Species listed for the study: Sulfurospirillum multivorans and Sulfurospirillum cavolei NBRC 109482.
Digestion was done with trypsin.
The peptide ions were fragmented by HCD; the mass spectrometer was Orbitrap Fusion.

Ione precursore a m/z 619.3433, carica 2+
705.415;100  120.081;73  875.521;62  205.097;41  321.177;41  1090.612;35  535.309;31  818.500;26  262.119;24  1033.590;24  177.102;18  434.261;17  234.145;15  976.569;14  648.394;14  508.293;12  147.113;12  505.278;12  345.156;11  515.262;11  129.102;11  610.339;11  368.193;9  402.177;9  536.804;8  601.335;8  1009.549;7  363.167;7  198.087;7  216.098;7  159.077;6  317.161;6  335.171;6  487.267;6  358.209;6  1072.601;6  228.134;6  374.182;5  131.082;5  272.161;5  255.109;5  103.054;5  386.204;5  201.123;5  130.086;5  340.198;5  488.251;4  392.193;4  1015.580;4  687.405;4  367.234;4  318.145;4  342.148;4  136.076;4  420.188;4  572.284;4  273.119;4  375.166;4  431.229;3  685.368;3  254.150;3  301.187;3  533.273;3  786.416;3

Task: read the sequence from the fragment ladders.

Neutral precursor mass: 1236.672 Da, from m/z 619.3433 at charge 2+.

y series | from C-terminus | start H2O + H+ (19.018):
y1 147.113: +128.095 = K
y2 234.145: +87.032 = S
y3 321.177: +87.032 = S
y4 434.261: +113.084 = L/I
y5 535.309: +101.048 = T
y6 648.394: +113.085 = L/I
y7 705.415: +57.021 = G
y8 818.500: +113.085 = L/I
y9 875.521: +57.021 = G
y10 976.569: +101.048 = T
y11 1033.590: +57.021 = G
y12 1090.612: +57.022 = G
End of the y ladder to MH+: 147.07 = F

b ions in order from the N-terminus, measured from a proton (1.007):
b2 205.097: +204.090 = a gap that may be F + G (this step gives no order)
b3 262.119: +57.022 = G
b4 363.167: +101.048 = T
b5 420.188: +57.021 = G
b6 533.273: +113.085 = L/I

FGGTGLGLTISSK, calculated mass 1236.671 Da, is the peptide that was matched. The steps do not tell L from I, so the letters chosen there are not shown by the ladders.

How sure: 0.99
Peak annotations:
120.08  immonium F
129.10  y1-H2O
130.09  y1-NH3
131.08  int. GT-CO
147.11  y1
159.08  int. GT
177.10  a2
198.09  int. GGT-H2O
201.12  int. IS
205.10  b2
216.10  int. GGT
228.13  int. GLG
234.15  y2
254.15  int. TGL-H2O
262.12  b3
272.16  int. TGL
273.12  int. GGTG
321.18  y3
335.17  a4
345.16  b4-H2O
363.17  b4
392.19  a5
402.18  b5-H2O
420.19  b5
434.26  y4
505.28  a6
508.29  y11-H2O^2
515.26  b6-H2O
533.27  b6
535.31  y5
536.80  y12-H2O^2
572.28  b7-H2O
610.34  prec-H2O^2
648.39  y6
685.37  b8-H2O
687.41  y7-H2O
705.42  y7
786.42  b9-H2O
818.50  y8
875.52  y9
976.57  y10
1015.58  y11-H2O
1033.59  y11
1072.60  y12-H2O
1090.61  y12